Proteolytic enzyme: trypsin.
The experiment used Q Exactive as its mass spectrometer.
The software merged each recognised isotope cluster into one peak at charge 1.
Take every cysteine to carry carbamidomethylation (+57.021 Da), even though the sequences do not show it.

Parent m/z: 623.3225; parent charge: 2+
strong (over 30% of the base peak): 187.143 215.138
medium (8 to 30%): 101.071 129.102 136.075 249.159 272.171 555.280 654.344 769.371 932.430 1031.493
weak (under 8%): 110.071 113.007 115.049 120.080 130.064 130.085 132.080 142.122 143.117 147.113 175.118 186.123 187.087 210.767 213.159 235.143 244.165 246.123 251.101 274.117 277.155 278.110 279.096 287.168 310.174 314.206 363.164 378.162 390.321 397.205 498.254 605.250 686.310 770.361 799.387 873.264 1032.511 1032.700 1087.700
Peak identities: 147.113 y1 +K; 310.174 y2 +Y; 397.205 y3 +S; 498.254 y4 +T; 555.280 y5 +G; 654.344 y6 +V; 769.371 y7 +D; 932.430 y8 +Y; 1031.493 y9 +V; 215.138 b2 +TL; 314.206 b3 +V; 129.102 y1-H2O; 130.085 y1-NH3; 187.143 a2; 213.159 internal LV; 251.101 internal SY; 279.096 internal YD; 378.162 internal VYD; 136.075 immonium Y
Top hit: TLVYDVGTSYK (99%)
Mods: none | Precursor mass error: +1.3 ppm | Share of listed intensity explained: 76% | Bonds covered: 9 of 10 | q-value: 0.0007 | Precursor neutral mass: 1244.630 Da | Cleavage: one end was not made by the enzyme